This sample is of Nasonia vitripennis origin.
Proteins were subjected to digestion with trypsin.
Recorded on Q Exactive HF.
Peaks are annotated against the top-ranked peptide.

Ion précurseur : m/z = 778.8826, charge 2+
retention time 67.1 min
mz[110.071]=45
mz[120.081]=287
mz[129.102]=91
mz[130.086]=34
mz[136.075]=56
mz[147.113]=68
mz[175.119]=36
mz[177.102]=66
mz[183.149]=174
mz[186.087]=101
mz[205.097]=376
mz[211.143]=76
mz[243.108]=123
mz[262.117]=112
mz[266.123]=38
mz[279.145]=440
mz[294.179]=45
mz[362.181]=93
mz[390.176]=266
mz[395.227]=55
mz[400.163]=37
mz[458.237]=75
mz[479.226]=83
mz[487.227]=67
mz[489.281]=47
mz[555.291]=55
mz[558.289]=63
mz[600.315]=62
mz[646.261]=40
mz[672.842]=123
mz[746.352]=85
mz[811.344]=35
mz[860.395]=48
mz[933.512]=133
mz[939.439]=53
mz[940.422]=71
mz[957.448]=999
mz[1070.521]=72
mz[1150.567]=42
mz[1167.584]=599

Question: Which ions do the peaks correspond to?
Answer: 120.081 = imm. F; 129.102 = y1-H2O; 130.086 = y1-NH3; 136.075 = imm. Y; 147.113 = y1; 177.102 = a2; 183.149 = internal PI-CO; 186.087 = internal GQ; 205.097 = b2; 211.143 = internal PI; 243.108 = internal GGQ; 262.117 = b3; 294.179 = y2; 362.181 = a4; 390.176 = b4; 395.227 = y3; 400.163 = internal PNGM; 479.226 = y8(2+); 487.227 = b5; 558.289 = y4; 600.315 = b6; 746.352 = y6; 860.395 = y7; 939.439 = y8-H2O; 940.422 = y8-NH3; 957.448 = y8; 1070.521 = y9; 1150.567 = y10-NH3; 1167.584 = y10

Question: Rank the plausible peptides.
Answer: FGGQPIPNGMYTFK, 99%

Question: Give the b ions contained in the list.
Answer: b2, b3, b4, b5 and b6.